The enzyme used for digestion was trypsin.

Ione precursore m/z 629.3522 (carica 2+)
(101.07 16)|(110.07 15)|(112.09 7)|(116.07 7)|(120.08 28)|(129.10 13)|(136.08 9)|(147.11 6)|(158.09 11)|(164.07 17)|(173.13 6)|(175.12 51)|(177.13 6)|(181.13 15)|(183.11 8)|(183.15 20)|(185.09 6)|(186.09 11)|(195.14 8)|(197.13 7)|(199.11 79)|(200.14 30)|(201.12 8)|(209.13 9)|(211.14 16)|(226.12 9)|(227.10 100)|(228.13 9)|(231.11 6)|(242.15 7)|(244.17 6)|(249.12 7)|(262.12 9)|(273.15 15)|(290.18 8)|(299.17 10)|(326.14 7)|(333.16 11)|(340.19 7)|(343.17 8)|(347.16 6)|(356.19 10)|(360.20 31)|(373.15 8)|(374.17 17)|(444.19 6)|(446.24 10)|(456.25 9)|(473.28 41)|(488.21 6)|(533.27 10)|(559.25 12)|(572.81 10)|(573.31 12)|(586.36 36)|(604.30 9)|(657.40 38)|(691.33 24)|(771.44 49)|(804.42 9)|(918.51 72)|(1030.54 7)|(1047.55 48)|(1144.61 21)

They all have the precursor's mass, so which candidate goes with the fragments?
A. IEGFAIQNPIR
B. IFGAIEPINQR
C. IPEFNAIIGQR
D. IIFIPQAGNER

(C)
Compare the matched b and y ions: 3 for A, 3 for B, 12 for C and 3 for D.

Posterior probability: 0.99
Explained peaks:
Imm-Q: 101.07
Imm-R-NH3: 112.09
Imm-F: 120.08
y1-NH3: 158.09
y1: 175.12
a2: 183.15
int(NA): 186.09
int(PE-CO): 199.11
b2: 211.14
int(PE): 227.10
int(FN): 262.12
int(NAI): 299.17
int(FNA): 333.16
b3: 340.19
y3-NH3: 343.17
y3: 360.20
int(PEF): 374.17
int(FNAI): 446.24
y4-NH3: 456.25
y4: 473.28
int(PEFN): 488.21
int(PEFNA): 559.25
y10++: 572.81
y10++ isotope: 573.31
y5: 586.36
y6: 657.40
y7: 771.44
y8: 918.51
y9: 1047.55
y10: 1144.61